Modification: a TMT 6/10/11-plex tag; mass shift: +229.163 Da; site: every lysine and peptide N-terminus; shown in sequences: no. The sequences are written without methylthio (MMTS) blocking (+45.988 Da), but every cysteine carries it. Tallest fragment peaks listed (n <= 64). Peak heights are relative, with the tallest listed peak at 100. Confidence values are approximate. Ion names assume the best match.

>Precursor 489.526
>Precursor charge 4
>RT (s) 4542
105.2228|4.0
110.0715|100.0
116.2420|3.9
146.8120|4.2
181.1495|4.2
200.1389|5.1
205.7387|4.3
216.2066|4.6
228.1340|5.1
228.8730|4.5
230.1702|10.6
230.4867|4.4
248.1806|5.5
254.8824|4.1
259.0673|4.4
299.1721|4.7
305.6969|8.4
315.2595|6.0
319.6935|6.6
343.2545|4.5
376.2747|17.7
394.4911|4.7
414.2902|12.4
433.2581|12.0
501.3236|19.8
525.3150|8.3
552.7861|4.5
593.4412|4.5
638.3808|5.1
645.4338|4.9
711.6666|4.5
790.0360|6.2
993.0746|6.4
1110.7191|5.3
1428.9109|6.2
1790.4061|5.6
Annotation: 110.0715 is immonium H, 200.1389 is internal LN-CO, 228.1340 is internal LN, 230.1702 is intact tag, 299.1721 is internal NLA, 315.2595 is a1, 319.6935 is b4++, 343.2545 is b1, 376.2747 is y1, 414.2902 is b2, 433.2581 is b6++, 501.3236 is b3, 525.3150 is b8++, 638.3808 is b4
Best hit: LASHLNLAMCHLK, very high, 99%
Chemical formula: C80[13C]8H149N21[15N]2O20S3
Monoisotopic mass: 1954.0720 Da
Share of listed intensity explained: 67%
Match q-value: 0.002
From protein: Peptidyl-prolyl cis-trans isomerase FKBP4 (FKBP4, P27124)
Position in protein: 319-331
Precursor neutral mass: 1954.075 Da
Residues the ladder does not order: L5-N6, L7-A8, M9-L12

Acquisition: In terms of species, the sample is from Oryctolagus cuniculus. Enzymatic digestion was performed using trypsin. Acquisition: HCD on Q Exactive.